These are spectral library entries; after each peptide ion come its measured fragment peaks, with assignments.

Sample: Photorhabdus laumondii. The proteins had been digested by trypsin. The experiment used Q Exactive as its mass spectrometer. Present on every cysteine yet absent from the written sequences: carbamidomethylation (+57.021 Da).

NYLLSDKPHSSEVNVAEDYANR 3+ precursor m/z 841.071
• 175.119 [68] y1
• 185.165 [65]
• 189.087 [48] int SE-CO
• 215.139 [64]
• 217.082 [200] int SE
• 226.119 [57]
• 233.092 [88]
• 244.129 [47] int DK
• 250.119 [1000] a2
• 278.114 [782] b2
• 330.166 [53]
• 360.199 [53] y3
• 363.203 [54] a3
• 373.187 [51] b3-H2O
• 374.169 [56] b3-NH3
• 391.198 [797] b3
• 504.282 [79] b4
• 523.263 [283] y4
• 638.291 [169] y5
• 676.306 [59]
• 677.322 [76] b12-H2O 2+
• 686.331 [171] b12 2+
• 732.848 [68]
• 735.865 [92] b13 2+
• 767.332 [295] y6
• 784.379 [53] b14-NH3 2+
• 792.888 [203] b14 2+
• 795.863 [59] y14 2+
• 832.392 [46]
• 835.398 [86] precursor-NH3 3+
• 836.049 [51]
• 838.370 [759] y7
• 844.388 [194] y15 2+
• 878.455 [52]
• 908.436 [157] y16 2+
• 937.438 [221] y8
• 965.950 [85] y17 2+
• 1000.467 [72] y18-H2O 2+
• 1000.959 [102] y18-NH3 2+
• 1009.467 [423] y18 2+
• 1051.482 [434] y9
• 1057.006 [54] y19-H2O 2+
• 1057.500 [127] y19-NH3 2+
• 1062.452 [47]
• 1066.010 [516] y19 2+
• 1080.534 [51]
• 1081.505 [75] b19 2+
• 1109.512 [58]
• 1114.041 [95] y20-NH3 2+
• 1122.550 [404] y20 2+
• 1135.526 [47]
• 1150.549 [161] y10
• 1180.557 [48]
• 1191.498 [50]
• 1194.585 [56]
• 1196.551 [63]
• 1221.623 [58]
• 1250.561 [71]
• 1279.595 [55] y11
• 1351.608 [119]
• 1366.628 [113] y12
• 1453.658 [128] y13
• 1468.607 [65]
• 1687.773 [174] y15
ID confidence: 0.99

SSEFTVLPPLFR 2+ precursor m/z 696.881
• 102.056 [93] immonium E
• 120.081 [85] immonium F
• 129.066 [29]
• 129.103 [16]
• 136.076 [18]
• 147.077 [26] a2
• 157.061 [84] b2-H2O
• 175.072 [69] b2
• 175.119 [63] y1
• 183.149 [20] int LP-CO
• 199.072 [31] int SE-H2O
• 201.124 [29] int TV
• 211.145 [15] int LP
• 217.082 [34] int SE
• 231.113 [47] int FT-H2O
• 249.123 [50] int FT
• 258.109 [18]
• 259.109 [17] int EF-H2O
• 277.119 [31] int EF
• 286.104 [214] b3-H2O
• 304.114 [126] b3
• 315.192 [24]
• 322.188 [17] y2
• 330.182 [40] int FTV-H2O
• 342.145 [19]
• 348.192 [17] int FTV
• 360.156 [44]
• 364.151 [28] int SEF
• 387.154 [22]
• 423.188 [22] a4
• 429.177 [16]
• 433.173 [21] b4-H2O
• 441.214 [17]
• 447.188 [26]
• 451.182 [32] b4
• 459.225 [26]
• 468.208 [33]
• 473.279 [22]
• 486.222 [26]
• 498.198 [16]
• 499.186 [17]
• 513.281 [37]
• 516.209 [52]
• 528.245 [18]
• 532.325 [40] y4
• 534.220 [92] b5-H2O
• 546.255 [16]
• 552.232 [39] b5
• 569.347 [32]
• 597.269 [18]
• 605.293 [23]
• 612.352 [71] y5-NH3
• 615.277 [44]
• 629.378 [1000] y5
• 633.288 [86] b6-H2O
• 647.304 [17]
• 651.297 [24] b6
• 725.436 [15] y6-NH3
• 742.462 [504] y6
• 746.374 [27] b7-H2O
• 841.530 [270] y7
• 942.579 [308] y8
• 1025.552 [33]
• 1089.648 [115] y9
ID confidence: 0.99

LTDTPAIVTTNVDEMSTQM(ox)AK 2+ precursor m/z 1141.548
• 169.100 [274] int PA
• 215.143 [168]
• 217.082 [193] int TD
• 249.098 [136]
• 254.186 [72]
• 266.125 [86]
• 282.181 [467] int PAI
• 312.156 [117] b3-H2O
• 318.130 [122] int TDT
• 330.166 [138] b3
• 353.255 [105]
• 365.187 [180] y3
• 381.250 [241] int PAIV
• 383.229 [109] int TPAI
• 385.170 [100] int DTPA
• 413.203 [101] b4-H2O
• 431.214 [384] b4
• 482.300 [140] int PAIVT
• 493.245 [107] y4
• 498.255 [129]
• 499.275 [73]
• 530.288 [81] y5-CH4SO
• 581.294 [253] b6-H2O
• 594.292 [148] y5
• 599.304 [353] b6
• 611.341 [104]
• 617.325 [83] y6-CH4SO
• 656.399 [110]
• 680.363 [100]
• 681.323 [260] y6
• 684.394 [116] a7
• 694.377 [278] b7-H2O
• 698.374 [131]
• 712.388 [322] b7
• 793.447 [153] b8-H2O
• 811.458 [228] b8
• 812.368 [127] y7
• 864.460 [155]
• 864.959 [197]
• 873.473 [135]
• 894.467 [84]
• 917.453 [163]
• 926.445 [251] y17 2+
• 941.407 [208] y8
• 992.438 [132] y9-CH4SO
• 1056.434 [376] y9
• 1105.590 [122]
• 1155.505 [183] y10
• 1205.546 [107] y11-CH4SO
• 1269.547 [316] y11
• 1306.599 [141] y12-CH4SO
• 1370.595 [403] y12
• 1381.748 [83]
• 1407.646 [423] y13-CH4SO
• 1454.629 [86]
• 1471.643 [1000] y13
• 1506.713 [384] y14-CH4SO
• 1570.712 [947] y14
• 1619.793 [87] y15-CH4SO
• 1676.830 [492]
• 1683.800 [222] y15
• 1754.841 [87] y16
• 1787.887 [152] y17-CH4SO
• 1851.886 [329] y17
ID confidence: 0.99

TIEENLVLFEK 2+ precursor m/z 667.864
• 101.071 [56]
• 102.056 [15] immonium E
• 120.081 [19] immonium F
• 129.103 [21] y1-H2O
• 130.086 [16] y1-NH3
• 142.123 [25]
• 143.118 [29]
• 147.113 [43] y1
• 169.134 [13]
• 173.129 [27]
• 187.144 [1000] a2
• 197.128 [11] b2-H2O
• 200.139 [14] int NL-CO
• 213.160 [13] int LV
• 215.139 [187] b2
• 228.135 [15] int NL
• 231.096 [10] int EE-CO
• 241.082 [16] int EE-H2O
• 243.134 [20] int IE
• 258.145 [41] y2-H2O
• 259.092 [17] int EE
• 261.160 [12] int LF
• 276.156 [43] y2
• 277.118 [11] int FE
• 311.171 [13]
• 327.203 [16] int NLV
• 344.183 [25] b3
• 355.125 [43] int EEN-H2O
• 357.177 [14] int ENL
• 373.136 [27] int EEN
• 423.224 [117] y3
• 440.214 [21]
• 456.248 [13] int ENLV
• 458.224 [10]
• 468.208 [27]
• 486.219 [37] int IEEN
• 522.256 [10]
• 536.308 [152] y4
• 567.279 [23]
• 568.266 [11]
• 585.287 [30]
• 635.377 [76] y5
• 698.374 [17]
• 748.460 [31] y6
• 779.360 [12]
• 845.444 [13]
• 862.504 [68] y7
• 991.546 [79] y8
• 1102.579 [29] y9-H2O
• 1120.589 [274] y9
• 1133.581 [10]
ID confidence: 0.99

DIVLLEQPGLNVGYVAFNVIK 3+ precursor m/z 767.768
• 185.165 [95] int IV-CO
• 186.124 [95] int NV-CO
• 193.097 [50]
• 199.181 [73] int LL-CO
• 201.124 [749] a2
• 213.160 [125] int IV
• 214.119 [98] int NV
• 227.176 [97] int LL
• 229.119 [890] b2
• 240.098 [65] int EQ-H2O
• 243.134 [75] int LE
• 258.109 [80] int EQ
• 260.197 [124] y2
• 262.119 [53] int FN
• 268.166 [77] int PGL
• 283.166 [52]
• 328.187 [1000] b3
• 333.156 [70] int AFN
• 342.203 [75]
• 356.220 [56] int LLE
• 359.266 [50] y3
• 371.194 [96] int LEQ
• 382.209 [293] int PGLN
• 432.225 [113] int VAFN
• 441.271 [585] b4
• 453.285 [70]
• 455.287 [71] int VLLE
• 473.310 [124] y4
• 481.278 [230] int PGLNV
• 484.277 [71] int LLEQ
• 493.240 [64]
• 510.266 [59]
• 521.273 [50]
• 538.301 [55] int PGLNVG
• 554.356 [221] b5
• 570.316 [59]
• 583.348 [54]
• 592.312 [73]
• 620.379 [244] y5
• 621.289 [61]
• 621.399 [56]
• 683.400 [143] b6
• 691.415 [518] y6
• 734.352 [53]
• 737.416 [84] y14-NH3 2+
• 738.393 [51]
• 745.923 [319] y14 2+
• 751.368 [69]
• 752.383 [59]
• 790.484 [434] y7
• 800.947 [93]
• 801.447 [101] y15-NH3 2+
• 811.460 [91] b7
• 851.463 [60]
• 953.548 [234] y8
• 964.547 [74]
• 965.533 [61] b9
• 1010.569 [980] y9
• 1018.536 [53]
• 1019.545 [71]
• 1033.568 [70]
• 1109.637 [159] y10
• 1223.679 [171] y11
• 1490.839 [248] y14
ID confidence: 0.99